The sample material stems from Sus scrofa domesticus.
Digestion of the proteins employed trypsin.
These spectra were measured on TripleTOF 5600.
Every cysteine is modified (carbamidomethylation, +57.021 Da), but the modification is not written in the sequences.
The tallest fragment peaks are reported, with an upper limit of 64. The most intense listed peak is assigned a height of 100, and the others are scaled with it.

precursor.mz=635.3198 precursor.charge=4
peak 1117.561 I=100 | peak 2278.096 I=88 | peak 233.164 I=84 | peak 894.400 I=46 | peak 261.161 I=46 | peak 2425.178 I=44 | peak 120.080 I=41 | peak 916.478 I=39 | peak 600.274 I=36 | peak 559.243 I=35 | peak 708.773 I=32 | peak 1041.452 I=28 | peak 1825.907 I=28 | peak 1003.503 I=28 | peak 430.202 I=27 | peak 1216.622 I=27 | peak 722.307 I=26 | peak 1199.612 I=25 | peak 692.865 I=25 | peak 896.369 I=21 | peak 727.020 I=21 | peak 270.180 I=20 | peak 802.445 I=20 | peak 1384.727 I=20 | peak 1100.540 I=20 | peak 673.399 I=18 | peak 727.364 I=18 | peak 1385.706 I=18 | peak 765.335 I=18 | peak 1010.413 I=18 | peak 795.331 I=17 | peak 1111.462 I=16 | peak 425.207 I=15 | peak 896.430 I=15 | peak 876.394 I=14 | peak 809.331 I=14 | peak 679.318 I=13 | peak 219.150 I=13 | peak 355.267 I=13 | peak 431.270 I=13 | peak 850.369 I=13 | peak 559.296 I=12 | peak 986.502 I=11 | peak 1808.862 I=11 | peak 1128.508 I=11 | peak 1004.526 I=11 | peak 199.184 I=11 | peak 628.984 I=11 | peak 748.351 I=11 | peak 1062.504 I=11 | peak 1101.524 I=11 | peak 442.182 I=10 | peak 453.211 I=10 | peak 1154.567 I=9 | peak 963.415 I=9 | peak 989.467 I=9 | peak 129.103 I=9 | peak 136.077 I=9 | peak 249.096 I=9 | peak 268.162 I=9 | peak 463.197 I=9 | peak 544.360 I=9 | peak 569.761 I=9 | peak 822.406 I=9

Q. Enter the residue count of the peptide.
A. Its length is 22 residues.

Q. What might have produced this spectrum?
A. IFVSEHPESQPAVNSNEEIRQK (prob. 0.99)

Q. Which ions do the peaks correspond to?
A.
120.080  imm. F
129.103  y1-H2O
233.164  a2
261.161  b2
431.270  y3
453.211  internal VSEH
544.360  y4
673.399  y5
692.865  y12++
727.020  y19+++
802.445  y6
916.478  y7
986.502  y8-NH3
1003.503  y8
1100.540  y9-NH3
1117.561  y9
1154.567  b10
1199.612  y10-NH3
1216.622  y10
1384.727  y12
1808.862  y16-NH3
1825.907  y16
2278.096  y20
2425.178  y21

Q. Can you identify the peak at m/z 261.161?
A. Peak at m/z 261.161, assigned b2: the first 2 residues (IF), charge 1+.

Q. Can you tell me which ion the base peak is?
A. Assignment for m/z 1117.561: y9, i.e. the last 9 residues (NSNEEIRQK), charge 1+.